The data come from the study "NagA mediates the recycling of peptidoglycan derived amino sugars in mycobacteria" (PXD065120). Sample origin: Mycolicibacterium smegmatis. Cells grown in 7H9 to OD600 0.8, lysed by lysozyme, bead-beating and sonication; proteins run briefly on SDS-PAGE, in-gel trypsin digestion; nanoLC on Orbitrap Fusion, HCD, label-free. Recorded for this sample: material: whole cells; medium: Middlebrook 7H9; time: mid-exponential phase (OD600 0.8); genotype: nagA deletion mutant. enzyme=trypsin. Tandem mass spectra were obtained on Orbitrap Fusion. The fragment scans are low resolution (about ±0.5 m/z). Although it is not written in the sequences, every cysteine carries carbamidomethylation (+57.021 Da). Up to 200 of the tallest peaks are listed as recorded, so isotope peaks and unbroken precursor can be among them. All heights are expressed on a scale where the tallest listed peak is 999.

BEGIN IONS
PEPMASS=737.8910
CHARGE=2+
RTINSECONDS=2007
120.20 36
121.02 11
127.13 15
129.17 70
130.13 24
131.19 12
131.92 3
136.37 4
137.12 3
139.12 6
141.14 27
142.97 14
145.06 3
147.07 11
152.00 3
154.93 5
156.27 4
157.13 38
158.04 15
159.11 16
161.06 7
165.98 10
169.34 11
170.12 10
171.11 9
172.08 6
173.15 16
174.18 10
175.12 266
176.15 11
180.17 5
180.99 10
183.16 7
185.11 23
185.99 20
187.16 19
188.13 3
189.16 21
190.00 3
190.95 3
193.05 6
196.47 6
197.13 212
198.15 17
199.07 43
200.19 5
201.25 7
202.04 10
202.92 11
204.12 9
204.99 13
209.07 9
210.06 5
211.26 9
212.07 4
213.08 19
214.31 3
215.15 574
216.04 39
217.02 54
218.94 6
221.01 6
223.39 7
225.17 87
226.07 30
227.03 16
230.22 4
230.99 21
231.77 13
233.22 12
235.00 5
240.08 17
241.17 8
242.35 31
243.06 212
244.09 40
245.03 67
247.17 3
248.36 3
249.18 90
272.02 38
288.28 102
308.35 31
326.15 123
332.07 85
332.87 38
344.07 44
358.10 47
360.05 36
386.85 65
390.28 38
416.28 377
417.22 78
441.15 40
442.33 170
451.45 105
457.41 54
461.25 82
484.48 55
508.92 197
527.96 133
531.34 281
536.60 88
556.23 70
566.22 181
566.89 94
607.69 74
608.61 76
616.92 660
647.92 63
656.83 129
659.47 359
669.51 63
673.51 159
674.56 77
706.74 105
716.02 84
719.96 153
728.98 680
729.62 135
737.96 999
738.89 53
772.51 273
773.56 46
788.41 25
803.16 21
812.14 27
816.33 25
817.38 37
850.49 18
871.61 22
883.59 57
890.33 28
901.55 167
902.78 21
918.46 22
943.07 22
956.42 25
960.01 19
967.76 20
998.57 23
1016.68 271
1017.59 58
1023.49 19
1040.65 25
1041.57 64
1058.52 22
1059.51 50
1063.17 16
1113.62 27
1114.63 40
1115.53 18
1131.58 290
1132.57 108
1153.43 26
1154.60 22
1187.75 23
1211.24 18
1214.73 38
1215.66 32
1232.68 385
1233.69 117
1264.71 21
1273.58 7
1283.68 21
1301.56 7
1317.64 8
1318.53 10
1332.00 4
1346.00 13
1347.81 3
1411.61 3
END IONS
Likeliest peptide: ELTDDELKDKLR
Assignment confidence: firm
Runners-up: nothing close
Modifications: none | Elemental formula: C62H107N17O24 | Intensity explained: 58% | Bond coverage: 11 of 11 | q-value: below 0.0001 | Protein match: Large ribosomal subunit protein uL29 (rpmC, A0QSD9) | Position in protein: 12-23 | Species: Mycolicibacterium smegmatis | Observed mass: 1473.767 Da | Residues the ladder does not order: none
What each peak is:
| m/z | ion |
|---|---|
| 157.13 | y(1)-H2O |
| 175.12 | y(1) |
| 215.15 | a(2) |
| 225.17 | b(2)-H2O |
| 243.06 | b(2) |
| 288.28 | y(2) |
| 326.15 | b(3)-H2O |
| 386.85 | y(6)++ |
| 416.28 | y(3) |
| 417.22 | y(3) isotope |
| 441.15 | b(4)-H2O |
| 451.45 | y(7)++ |
| 508.92 | y(8)++ |
| 531.34 | y(4) |
| 556.23 | b(5)-H2O |
| 566.22 | y(9)++ |
| 616.92 | y(10)++ |
| 659.47 | y(5) |
| 673.51 | y(11)++ |
| 728.98 | p-H2O++ |
| 772.51 | y(6) |
| 773.56 | y(6) isotope |
| 788.41 | a(7) |
| 816.33 | b(7) |
| 883.59 | y(7)-H2O |
| 901.55 | y(7) |
| 998.57 | y(8)-H2O |
| 1016.68 | y(8) |
| 1017.59 | y(8) isotope |
| 1041.57 | b(9)-H2O |
| 1059.51 | b(9) |
| 1113.62 | y(9)-H2O |
| 1114.63 | y(9)-NH3 |
| 1115.53 | y(9)-NH3 isotope |
| 1131.58 | y(9) |
| 1132.57 | y(9) isotope |
| 1214.73 | y(10)-H2O |
| 1232.68 | y(10) |
| 1233.69 | y(10) isotope |
| 1283.68 | b(11)-NH3 |